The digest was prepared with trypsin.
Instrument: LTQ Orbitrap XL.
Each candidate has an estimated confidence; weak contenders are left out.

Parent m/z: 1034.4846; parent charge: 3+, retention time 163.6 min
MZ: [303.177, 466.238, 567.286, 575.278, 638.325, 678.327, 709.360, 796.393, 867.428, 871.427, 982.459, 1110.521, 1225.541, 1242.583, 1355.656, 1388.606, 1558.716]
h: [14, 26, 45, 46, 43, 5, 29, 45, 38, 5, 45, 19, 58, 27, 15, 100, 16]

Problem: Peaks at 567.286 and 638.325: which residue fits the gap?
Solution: The distance between the peaks is 71.039, which fits the residue mass of alanine (A), 71.037.

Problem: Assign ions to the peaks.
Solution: 303.177 y(2) +QR | 466.238 y(3) +Y | 567.286 y(4) +T | 638.325 y(5) +A | 709.360 y(6) +A | 796.393 y(7) +S | 867.428 y(8) +A | 982.459 y(9) +D | 1110.521 y(10) +Q | 1225.541 y(11) +D | 1388.606 y(12) +Y | 1558.716 y(14) +GI | 575.278 b(5) | 871.427 b(8) +PQA | 1242.583 b(12) | 1355.656 b(13) +L

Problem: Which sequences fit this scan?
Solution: LFGEQPQADAGQLSTGIYDQDASAATYQR (99%)

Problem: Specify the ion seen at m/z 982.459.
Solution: m/z 982.459 represents y(9), namely the last 9 residues (DASAATYQR), charge 1+.